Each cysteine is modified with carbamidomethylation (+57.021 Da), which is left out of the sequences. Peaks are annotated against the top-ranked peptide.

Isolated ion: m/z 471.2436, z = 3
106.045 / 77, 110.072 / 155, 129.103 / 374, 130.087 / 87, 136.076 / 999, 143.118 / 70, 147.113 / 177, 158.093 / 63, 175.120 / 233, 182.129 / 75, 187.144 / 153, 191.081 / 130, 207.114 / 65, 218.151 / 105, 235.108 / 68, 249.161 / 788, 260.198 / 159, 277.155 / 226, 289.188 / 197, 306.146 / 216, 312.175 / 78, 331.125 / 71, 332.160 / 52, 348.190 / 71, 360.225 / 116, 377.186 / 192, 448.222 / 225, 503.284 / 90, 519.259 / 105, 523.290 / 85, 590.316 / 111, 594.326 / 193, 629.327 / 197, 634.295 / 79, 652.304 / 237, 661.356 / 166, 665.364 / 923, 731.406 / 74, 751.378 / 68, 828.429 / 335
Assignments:
  147.113 y1
  260.198 y2
  503.284 y5
  590.316 y6
  661.356 y7
  652.304 b7
  751.378 b8
  519.259 b12^2
  129.103 y1-H2O
  130.087 y1-NH3
  634.295 b7-H2O
  143.118 a2
  110.072 immonium H
Match: GLHDGTAVASGADLK
Confidence in the match: 99%
Other candidates: none close
Mods: none | Elemental formula: C59H98N18O22 | Calculated monoisotopic mass: 1410.7103 Da | Precursor error: -0.9 ppm | Matched intensity: 24% | Protein: FeS cluster assembly protein SufD (sufD, A0ABY3Z9H1) | Taxon: Streptomyces rimosus | Precursor neutral mass: 1410.709 Da

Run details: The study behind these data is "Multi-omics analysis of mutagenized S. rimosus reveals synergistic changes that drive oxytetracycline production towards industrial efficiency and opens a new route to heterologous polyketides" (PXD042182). The analysed material came from Streptomyces rimosus subsp. rimosus. Conditions of this sample: material: cells. Proteins were digested with trypsin. Instrument used: Q Exactive HF. Fragment peaks have been charge-reduced to 1+ wherever their charge could be determined.